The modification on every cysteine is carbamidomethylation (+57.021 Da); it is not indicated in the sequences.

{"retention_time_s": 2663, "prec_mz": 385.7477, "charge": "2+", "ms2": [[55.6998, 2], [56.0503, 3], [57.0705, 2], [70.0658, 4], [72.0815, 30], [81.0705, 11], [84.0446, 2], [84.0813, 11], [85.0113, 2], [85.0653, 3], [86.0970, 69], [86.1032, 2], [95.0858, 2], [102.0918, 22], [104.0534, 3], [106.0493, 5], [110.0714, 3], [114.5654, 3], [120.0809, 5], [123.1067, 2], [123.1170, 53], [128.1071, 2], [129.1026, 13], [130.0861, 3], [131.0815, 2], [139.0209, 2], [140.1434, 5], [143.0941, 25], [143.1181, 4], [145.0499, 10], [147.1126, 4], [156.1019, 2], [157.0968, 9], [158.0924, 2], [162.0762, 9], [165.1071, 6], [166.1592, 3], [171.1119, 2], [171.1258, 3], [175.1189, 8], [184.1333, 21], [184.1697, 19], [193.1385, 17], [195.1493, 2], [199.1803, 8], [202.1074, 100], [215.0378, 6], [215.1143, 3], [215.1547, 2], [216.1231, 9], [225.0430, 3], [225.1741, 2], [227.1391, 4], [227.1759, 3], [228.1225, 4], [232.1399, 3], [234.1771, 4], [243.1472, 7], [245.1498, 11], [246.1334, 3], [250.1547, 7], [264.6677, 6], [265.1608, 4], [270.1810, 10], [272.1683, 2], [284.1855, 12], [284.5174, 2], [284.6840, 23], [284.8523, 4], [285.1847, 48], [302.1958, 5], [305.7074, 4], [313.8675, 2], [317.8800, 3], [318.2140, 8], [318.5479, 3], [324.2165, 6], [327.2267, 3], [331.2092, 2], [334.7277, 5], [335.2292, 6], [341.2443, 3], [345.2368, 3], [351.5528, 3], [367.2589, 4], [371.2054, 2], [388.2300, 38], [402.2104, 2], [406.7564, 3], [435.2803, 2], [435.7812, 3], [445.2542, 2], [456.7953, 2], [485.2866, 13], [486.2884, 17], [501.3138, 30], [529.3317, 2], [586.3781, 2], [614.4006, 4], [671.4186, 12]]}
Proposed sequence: VGIIGVGR
Probability: 99%
Lower-ranked matches: none found
PTMs: none
Calculated monoisotopic mass: 769.4810 Da
Precursor mass error: -0.2 ppm
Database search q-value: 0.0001
Protein's organism: Ectocarpus siliculosus
Measured neutral mass: 769.481 Da
Annotation: 175.1189 y1 | 232.1399 y2 | 331.2092 y3 | 388.2300 y4 | 501.3138 y5 | 614.4006 y6 | 671.4186 y7 | 157.0968 b2 | 270.1810 b3 | 158.0924 y1-NH3 | 215.1143 y2-NH3 | 371.2054 y4-NH3 | 129.1026 a2 | 72.0815 Imm-V | 86.0970 Imm-L/I

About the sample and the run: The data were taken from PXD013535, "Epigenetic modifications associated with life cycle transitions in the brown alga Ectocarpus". Sample origin: Ectocarpus siliculosus. Experimental condition: strain: Ec32; material: histones from isolated nuclei; extract: acid-extracted histones, SDS-PAGE gel band, protease digest. Enzyme used for proteolysis: trypsin. Run on Q Exactive HF-X, fragmented with HCD.